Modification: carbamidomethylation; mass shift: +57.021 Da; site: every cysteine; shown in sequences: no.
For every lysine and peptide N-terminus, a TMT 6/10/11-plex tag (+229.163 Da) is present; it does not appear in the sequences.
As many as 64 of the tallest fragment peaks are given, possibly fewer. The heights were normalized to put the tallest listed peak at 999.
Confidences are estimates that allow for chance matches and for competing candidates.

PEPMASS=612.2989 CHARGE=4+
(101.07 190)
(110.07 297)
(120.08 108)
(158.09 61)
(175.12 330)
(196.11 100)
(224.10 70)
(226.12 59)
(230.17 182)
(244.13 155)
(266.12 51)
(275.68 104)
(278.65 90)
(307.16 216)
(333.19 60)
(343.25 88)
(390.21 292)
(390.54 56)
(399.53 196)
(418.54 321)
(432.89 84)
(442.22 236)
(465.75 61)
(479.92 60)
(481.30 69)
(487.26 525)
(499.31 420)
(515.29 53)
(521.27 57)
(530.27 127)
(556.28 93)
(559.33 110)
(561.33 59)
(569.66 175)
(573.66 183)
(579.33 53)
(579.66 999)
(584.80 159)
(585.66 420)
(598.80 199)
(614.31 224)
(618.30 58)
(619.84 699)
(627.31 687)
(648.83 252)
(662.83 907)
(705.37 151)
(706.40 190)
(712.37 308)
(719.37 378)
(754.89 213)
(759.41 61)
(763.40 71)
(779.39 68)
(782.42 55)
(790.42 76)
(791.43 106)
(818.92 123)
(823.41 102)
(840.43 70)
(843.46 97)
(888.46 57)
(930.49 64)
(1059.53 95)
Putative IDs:
1. ESLFHSEHGALAQVGS(+79.97)PGASR	99%
Elemental formula: C99[13C]4H162N30[15N]O36P
Theoretical neutral mass: 2445.1641 Da
Error: +1.0 ppm
Share of listed intensity explained: 60%
Bond coverage: 15 of 20
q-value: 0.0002
Labelled peaks:
imm Q 101.07
imm H 110.07
imm F 120.08
y1-NH3 158.09
y1 175.12
int(PGA) 226.12
tag ion 230.17
y5++ 244.13
int(HGA) 266.12
y6-H3PO4++ 278.65
y7-H3PO4++ 307.16
y3 333.19
y4 390.21
b8+++ 399.53
b9+++ 418.54
b10+++ 442.22
b6++ 465.75
b11+++ 479.92
y5 487.26
b7-H2O++ 521.27
b7++ 530.27
y6-H3PO4 556.28
b3 559.33
b8++ 598.80
b9-H2O++ 618.30
b9++ 627.31
b10++ 662.83
b4 706.40
y8-H3PO4 712.37
b11++ 719.37
b12++ 754.89
b13++ 818.92
y9-H3PO4 840.43
b5 843.46
b15-NH3++ 888.46
b6 930.49
b7 1059.53

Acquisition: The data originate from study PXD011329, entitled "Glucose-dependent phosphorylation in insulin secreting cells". Organism: Rattus norvegicus. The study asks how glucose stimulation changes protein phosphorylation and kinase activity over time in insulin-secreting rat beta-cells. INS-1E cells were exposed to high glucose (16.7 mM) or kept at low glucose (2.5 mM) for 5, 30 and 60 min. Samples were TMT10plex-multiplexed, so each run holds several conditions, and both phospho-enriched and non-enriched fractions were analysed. Conditions of this sample: strain: INS-1E; material: cell lysate; medium: Krebs-Ringer bicarbonate HEPES buffer; extract: TiO2 phosphopeptide-enriched; multiplexed conditions: high glucose 16.7 mM and low glucose 2.5 mM at 5, 30 and 60 min. Digestion enzyme: trypsin. Instrument for these spectra: LTQ Orbitrap Elite.